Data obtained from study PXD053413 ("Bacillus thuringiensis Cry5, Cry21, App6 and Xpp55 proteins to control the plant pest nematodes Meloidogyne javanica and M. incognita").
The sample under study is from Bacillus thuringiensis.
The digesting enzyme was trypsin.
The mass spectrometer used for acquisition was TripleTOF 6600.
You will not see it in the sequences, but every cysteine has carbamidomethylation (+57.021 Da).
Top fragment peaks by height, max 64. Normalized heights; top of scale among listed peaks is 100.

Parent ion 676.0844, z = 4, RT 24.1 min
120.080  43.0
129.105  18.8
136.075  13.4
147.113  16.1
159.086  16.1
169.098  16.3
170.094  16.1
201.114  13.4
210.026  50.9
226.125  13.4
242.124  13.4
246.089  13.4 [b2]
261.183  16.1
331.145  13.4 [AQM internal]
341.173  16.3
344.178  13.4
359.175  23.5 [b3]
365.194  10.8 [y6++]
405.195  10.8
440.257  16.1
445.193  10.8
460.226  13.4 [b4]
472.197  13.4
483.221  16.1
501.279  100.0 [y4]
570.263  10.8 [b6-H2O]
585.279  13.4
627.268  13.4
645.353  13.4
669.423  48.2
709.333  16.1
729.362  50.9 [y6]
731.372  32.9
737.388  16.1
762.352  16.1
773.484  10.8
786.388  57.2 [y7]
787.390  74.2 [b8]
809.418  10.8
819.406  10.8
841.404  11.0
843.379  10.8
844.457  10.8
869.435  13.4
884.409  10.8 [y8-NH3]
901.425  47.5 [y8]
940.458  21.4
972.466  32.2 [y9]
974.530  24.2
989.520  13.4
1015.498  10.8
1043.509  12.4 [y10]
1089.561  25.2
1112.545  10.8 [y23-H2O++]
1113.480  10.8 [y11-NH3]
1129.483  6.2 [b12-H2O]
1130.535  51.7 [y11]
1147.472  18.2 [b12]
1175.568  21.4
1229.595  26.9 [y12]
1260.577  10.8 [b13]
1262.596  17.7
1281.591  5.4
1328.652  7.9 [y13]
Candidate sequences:
* NMITGAAQMDGGILVVSAADGPMPQTR: high, 99%
PTMs: none | Theoretical neutral mass: 2700.3033 Da | Error: +1.9 ppm | Bond coverage: 15 of 26 | Taxon: Bacillus thuringiensis | Measured neutral mass: 2700.308 Da